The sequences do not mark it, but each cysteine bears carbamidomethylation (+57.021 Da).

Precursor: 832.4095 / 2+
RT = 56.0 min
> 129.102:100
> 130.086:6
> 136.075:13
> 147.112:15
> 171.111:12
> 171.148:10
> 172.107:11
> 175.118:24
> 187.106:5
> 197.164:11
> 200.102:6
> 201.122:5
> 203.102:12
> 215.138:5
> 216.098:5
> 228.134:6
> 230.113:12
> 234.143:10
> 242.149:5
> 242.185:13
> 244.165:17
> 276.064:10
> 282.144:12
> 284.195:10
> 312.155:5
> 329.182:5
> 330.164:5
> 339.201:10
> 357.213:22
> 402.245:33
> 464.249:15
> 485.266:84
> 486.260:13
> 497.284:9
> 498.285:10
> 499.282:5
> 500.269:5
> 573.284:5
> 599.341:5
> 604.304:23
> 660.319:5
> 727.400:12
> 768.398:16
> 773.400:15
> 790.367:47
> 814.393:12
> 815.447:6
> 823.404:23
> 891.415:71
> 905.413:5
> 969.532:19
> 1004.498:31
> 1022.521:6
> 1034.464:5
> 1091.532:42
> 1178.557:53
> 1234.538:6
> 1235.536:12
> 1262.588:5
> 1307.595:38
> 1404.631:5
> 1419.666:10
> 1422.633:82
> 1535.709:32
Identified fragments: 175.12 y1 +R; 402.25 y3 +QV; 604.30 y5 +SD; 790.37 y7 +GE; 891.42 y8 +T; 1004.50 y9 +L; 1091.53 y10 +S; 1178.56 y11 +S; 1307.60 y12 +E; 1422.63 y13 +D; 1535.71 y14 +I; 242.19 b2 +KI; 357.21 b3 +D; 486.26 b4 +E; 573.28 b5 +S; 660.32 b6 +S; 773.40 b7 +L; 1404.63 y13-H2O; 339.20 b3-H2O; 823.40 parent-H2O^2+; 201.12 int SL; 215.14 int LT; 228.13 int QV
Peptide call: KIDESSLTGESDQVR 99%
Elemental formula: C67H114N20O29; Precursor error: -1.0 ppm; Matched intensity: 52%; Bond coverage: 11 of 14; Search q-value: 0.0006; Protein match: Plasma membrane calcium-transporting ATPase 2 (Atp2b2, Q9R0K7); Location: 235-249; Species: Mus musculus; Observed mass: 1662.804 Da; Order taken from the database: G9-E10, S11-D12, Q13-V14

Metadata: The analysed material came from Mus musculus. The sample: genotype: wild type. Proteolysis was carried out with trypsin. Acquisition details: instrument Q Exactive Plus, fragmentation HCD.